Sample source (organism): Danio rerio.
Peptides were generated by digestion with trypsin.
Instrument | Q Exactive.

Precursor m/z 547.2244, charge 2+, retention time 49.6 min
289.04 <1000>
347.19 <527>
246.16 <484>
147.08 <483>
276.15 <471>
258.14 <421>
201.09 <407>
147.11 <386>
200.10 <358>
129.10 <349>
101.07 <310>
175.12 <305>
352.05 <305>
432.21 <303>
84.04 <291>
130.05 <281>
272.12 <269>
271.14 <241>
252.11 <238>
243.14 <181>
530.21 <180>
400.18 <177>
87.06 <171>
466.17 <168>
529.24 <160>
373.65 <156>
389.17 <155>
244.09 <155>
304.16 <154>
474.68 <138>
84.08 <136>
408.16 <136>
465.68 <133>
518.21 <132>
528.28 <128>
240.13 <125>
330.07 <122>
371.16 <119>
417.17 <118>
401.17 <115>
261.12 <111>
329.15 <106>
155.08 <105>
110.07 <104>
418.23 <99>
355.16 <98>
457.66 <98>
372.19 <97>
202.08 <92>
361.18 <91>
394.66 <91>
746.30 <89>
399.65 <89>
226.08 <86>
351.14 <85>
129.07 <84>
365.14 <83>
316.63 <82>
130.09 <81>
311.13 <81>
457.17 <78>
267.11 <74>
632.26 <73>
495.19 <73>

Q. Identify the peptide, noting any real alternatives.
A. NHHENNSNQ
Confidence: confident, 99%
Also possible: n/a

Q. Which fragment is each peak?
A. 147.08 (y1), 261.12 (y2), 252.11 (b2), 389.17 (b3), 518.21 (b4), 632.26 (b5), 316.63 (b5^2), 746.30 (b6), 373.65 (b6^2), 417.17 (b7^2), 129.07 (y1-H2O), 130.05 (y1-NH3), 244.09 (y2-NH3), 371.16 (b3-H2O), 365.14 (b6-NH3^2), 408.16 (b7-H2O^2), 465.68 (b8-NH3^2), 87.06 (a1), 495.19 (internal HENN), 84.04 (immonium E-H2O), 101.07 (immonium Q), 110.07 (immonium H)

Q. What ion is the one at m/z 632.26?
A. The peak at m/z 632.26 belongs to b5, i.e. the first 5 residues (NHHEN), charge 1+.

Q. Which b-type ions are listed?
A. b2, b3, b4, b5, b6 and b7.

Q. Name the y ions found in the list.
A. y1 and y2.

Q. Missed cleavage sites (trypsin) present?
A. Count: 0.